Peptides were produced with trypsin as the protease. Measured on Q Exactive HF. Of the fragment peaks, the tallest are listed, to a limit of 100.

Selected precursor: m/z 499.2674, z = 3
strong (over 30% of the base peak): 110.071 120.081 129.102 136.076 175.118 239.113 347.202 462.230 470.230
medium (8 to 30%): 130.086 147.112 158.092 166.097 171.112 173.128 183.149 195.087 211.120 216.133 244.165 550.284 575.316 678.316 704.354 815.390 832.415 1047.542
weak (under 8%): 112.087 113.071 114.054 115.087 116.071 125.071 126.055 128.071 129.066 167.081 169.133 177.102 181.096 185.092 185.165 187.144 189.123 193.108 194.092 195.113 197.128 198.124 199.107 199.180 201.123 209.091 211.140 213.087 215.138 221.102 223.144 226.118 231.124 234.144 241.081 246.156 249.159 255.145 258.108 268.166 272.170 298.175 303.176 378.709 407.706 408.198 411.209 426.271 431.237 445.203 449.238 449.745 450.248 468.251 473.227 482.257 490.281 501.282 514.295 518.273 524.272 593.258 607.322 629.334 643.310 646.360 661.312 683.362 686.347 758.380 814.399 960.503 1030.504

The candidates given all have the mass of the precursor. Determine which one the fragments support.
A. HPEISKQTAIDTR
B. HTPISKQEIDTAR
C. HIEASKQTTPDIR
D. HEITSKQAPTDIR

Select B (HTPISKQEIDTAR).

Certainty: 99%
Fragment assignments: H immonium at 110.071; R-17 immonium at 112.087; y1-17 at 158.092; internal-TP-28 at 171.112; internal-IS-28 at 173.128; y1 at 175.118; internal-TP-18 at 181.096; internal-SK-18 at 198.124; internal-TP at 199.107; internal-IS at 201.123; a2 at 211.120; internal-SK at 216.133; b2-18 at 221.102; b2 at 239.113; y2 at 246.156; internal-QE at 258.108; internal-PIS at 298.175; y3 at 347.202; y7-18^2+ at 407.706; y7-17^2+ at 408.198; internal-PISK at 426.271; b4-18 at 431.237; y4-17 at 445.203; y4 at 462.230; b5-18 at 518.273; y9^2+ at 524.272; y5 at 575.316; y11^2+ at 629.334; b6-18 at 646.360; y6-18 at 686.347; y6 at 704.354; y7-18 at 814.399; y7-17 at 815.390; y7 at 832.415; y8 at 960.503; y9-17 at 1030.504; y9 at 1047.542